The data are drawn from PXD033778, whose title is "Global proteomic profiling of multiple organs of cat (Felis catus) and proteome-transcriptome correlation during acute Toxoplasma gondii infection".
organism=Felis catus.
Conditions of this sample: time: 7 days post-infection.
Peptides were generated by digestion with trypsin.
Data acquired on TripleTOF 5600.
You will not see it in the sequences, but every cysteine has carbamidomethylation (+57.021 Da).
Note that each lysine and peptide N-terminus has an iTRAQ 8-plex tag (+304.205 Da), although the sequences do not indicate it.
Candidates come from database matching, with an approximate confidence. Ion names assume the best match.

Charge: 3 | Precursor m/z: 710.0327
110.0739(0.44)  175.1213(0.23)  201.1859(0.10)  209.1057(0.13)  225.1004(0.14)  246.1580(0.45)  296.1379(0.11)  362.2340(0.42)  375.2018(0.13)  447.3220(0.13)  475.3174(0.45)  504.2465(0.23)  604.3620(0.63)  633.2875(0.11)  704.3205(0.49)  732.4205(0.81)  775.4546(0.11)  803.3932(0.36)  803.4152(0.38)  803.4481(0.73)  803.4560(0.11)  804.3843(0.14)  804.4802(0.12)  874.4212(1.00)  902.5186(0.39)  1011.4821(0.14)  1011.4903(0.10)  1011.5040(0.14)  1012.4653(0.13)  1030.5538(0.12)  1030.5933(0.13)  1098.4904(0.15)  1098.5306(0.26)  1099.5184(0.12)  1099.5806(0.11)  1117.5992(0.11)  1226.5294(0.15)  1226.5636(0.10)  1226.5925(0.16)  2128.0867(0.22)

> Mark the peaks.
175.12 y1 | 246.16 y2 | 375.20 y3 | 504.25 y4 | 633.29 y5 | 704.32 y6 | 803.39 y7 | 874.42 y8 | 1011.48 y9 | 1098.53 y10 | 1226.56 y11 | 362.23 b1 | 475.32 b2 | 604.36 b3 | 732.42 b4 | 803.46 b5 | 902.52 b6 | 1030.59 b7 | 1117.60 b8 | 447.32 a2 | 2128.09 parent | 209.11 int(HA) | 225.10 int(SH) | 296.14 int(SHA) | 110.07 immonium H

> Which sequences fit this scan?
#1 GIEQAVQSHAVAEEEAR (prob. 0.99)

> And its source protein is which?
MICOS complex subunit MIC60 (IMMT, A0ABI7VZU1), residues 547 to 563.